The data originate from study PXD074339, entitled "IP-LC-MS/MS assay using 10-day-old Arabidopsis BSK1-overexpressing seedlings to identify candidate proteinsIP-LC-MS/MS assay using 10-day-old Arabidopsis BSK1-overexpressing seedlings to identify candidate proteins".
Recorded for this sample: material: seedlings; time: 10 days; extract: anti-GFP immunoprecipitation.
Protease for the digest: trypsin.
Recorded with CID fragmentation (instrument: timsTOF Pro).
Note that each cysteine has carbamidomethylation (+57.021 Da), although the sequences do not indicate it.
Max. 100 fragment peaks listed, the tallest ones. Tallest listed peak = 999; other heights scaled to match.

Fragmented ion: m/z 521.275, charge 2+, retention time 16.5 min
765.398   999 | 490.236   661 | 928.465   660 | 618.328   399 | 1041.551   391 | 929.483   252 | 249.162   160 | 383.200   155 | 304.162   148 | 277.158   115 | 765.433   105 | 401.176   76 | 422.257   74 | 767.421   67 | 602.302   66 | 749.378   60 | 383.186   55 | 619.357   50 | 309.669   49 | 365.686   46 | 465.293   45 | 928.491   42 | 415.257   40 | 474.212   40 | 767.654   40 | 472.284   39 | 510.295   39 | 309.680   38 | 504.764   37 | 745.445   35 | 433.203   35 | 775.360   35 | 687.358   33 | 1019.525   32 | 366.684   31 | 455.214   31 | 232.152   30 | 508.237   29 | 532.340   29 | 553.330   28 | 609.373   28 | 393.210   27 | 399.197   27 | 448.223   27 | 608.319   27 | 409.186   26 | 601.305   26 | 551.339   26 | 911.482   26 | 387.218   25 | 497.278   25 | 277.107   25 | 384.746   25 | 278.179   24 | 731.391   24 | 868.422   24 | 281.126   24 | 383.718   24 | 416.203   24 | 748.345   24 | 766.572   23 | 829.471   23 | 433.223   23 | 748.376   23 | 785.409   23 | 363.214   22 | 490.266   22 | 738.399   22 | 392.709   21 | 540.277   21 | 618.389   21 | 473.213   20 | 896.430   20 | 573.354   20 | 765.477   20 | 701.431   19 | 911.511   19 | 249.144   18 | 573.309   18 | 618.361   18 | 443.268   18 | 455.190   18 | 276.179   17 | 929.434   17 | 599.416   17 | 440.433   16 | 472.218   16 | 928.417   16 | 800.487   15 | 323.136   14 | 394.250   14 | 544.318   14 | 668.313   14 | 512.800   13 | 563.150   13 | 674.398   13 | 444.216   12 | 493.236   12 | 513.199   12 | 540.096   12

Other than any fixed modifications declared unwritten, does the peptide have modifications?
No modifications to list.

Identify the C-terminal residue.
It is arginine (R).

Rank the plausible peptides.
1) IYFKGEER, probability 98%

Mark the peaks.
{"y2": 304.162, "y3": 433.203, "y4": 490.236, "y5": 618.328, "y5^2": 309.669, "y6": 765.398, "y6^2": 383.200, "y7": 928.465, "b2": 277.158, "b6": 738.399, "y4-H2O": 472.218, "y4-NH3": 473.213, "y5-NH3": 601.305, "y6-NH3": 748.376, "a2": 249.162, "p": 1041.551, "internal-KGEE": 444.216}

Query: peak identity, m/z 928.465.
The m/z 928.465 peak is y7, meaning the last 7 residues (YFKGEER), charge 1+.

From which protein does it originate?
Synaptotagmin-1 (SYT1, Q9SKR2), residues 444 to 451 (shared; other genes: 12).